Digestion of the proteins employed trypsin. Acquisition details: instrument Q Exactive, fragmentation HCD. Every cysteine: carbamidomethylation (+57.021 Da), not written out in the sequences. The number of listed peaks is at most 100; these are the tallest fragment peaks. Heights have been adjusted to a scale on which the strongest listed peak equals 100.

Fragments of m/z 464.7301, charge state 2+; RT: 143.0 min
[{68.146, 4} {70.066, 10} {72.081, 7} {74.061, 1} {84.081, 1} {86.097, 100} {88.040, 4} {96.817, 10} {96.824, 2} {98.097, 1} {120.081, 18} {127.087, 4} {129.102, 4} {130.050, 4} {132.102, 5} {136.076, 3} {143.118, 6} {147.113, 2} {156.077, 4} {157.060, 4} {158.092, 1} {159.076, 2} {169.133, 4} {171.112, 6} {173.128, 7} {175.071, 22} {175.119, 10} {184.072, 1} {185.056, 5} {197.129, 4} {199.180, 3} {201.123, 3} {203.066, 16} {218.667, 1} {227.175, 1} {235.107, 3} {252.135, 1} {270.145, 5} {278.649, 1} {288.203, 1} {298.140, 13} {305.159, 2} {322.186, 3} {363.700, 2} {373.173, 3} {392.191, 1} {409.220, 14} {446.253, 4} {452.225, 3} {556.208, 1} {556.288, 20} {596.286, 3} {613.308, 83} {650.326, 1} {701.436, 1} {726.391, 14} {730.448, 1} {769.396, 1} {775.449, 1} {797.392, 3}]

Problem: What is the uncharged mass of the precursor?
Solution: 927.446 Da, found by subtracting 1.00728 from the m/z and multiplying the difference by 2.

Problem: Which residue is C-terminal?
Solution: Arginine (R)

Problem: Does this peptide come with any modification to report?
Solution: No, none to report.

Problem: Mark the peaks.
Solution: y1 +R at 175.119, y2 +F at 322.186, y3 +S at 409.220, y4 +F at 556.288, y4(2+) at 278.649, y5 +G at 613.308, y6 +L at 726.391, y6(2+) at 363.700, b2 +DS at 203.066, b4 +LG at 373.173, y1-17 at 158.092, y2-17 at 305.159, y3-17 at 392.191, y5-17 at 596.286, b2-18 at 185.056, b3-18 at 298.140, a1 at 88.040, a2 at 175.071, int(LG-28) at 143.118, int(LG) at 171.112, int(SL-28) at 173.128, int(SL) at 201.123, int(FS) at 235.107, L/I immonium at 86.097, F immonium at 120.081

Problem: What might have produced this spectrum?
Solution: DSLGFSFR (99%)

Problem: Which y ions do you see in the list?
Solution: y1, y2, y3, y4, y5 and y6.

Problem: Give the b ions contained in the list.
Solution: b2 and b4.

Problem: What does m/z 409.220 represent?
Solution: The identity of the m/z 409.220 peak is y3: the last 3 residues (SFR), charge 1+.

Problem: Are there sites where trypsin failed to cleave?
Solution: No.